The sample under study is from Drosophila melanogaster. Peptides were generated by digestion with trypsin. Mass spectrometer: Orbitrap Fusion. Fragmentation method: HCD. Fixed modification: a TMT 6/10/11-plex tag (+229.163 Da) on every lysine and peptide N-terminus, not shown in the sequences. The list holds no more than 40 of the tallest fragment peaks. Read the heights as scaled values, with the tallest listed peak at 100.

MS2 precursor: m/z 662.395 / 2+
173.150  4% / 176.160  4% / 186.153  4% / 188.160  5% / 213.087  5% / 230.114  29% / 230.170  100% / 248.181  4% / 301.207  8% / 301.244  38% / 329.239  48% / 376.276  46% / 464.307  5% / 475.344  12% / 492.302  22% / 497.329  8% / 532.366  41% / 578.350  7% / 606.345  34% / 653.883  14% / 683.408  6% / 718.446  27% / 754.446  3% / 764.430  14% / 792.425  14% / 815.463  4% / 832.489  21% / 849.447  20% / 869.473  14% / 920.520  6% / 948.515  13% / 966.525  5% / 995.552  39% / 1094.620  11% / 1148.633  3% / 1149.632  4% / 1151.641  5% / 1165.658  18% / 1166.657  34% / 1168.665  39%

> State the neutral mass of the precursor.
Neutral mass = 2 × (m/z − 1.00728) = 1322.775 Da.

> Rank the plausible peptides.
VYNWGVK
Match confidence: 99%
Other possibilities: none found

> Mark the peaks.
376.276 -> y1 | 475.344 -> y2 | 532.366 -> y3 | 718.446 -> y4 | 832.489 -> y5 | 995.552 -> y6 | 329.239 -> b1 | 492.302 -> b2 | 606.345 -> b3 | 792.425 -> b4 | 849.447 -> b5 | 948.515 -> b6 | 815.463 -> y5-NH3 | 301.244 -> a1 | 464.307 -> a2 | 578.350 -> a3 | 764.430 -> a4 | 920.520 -> a6 | 653.883 -> p-NH3²⁺ | 230.170 -> intact tag

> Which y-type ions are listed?
y1, y2, y3, y4, y5 and y6.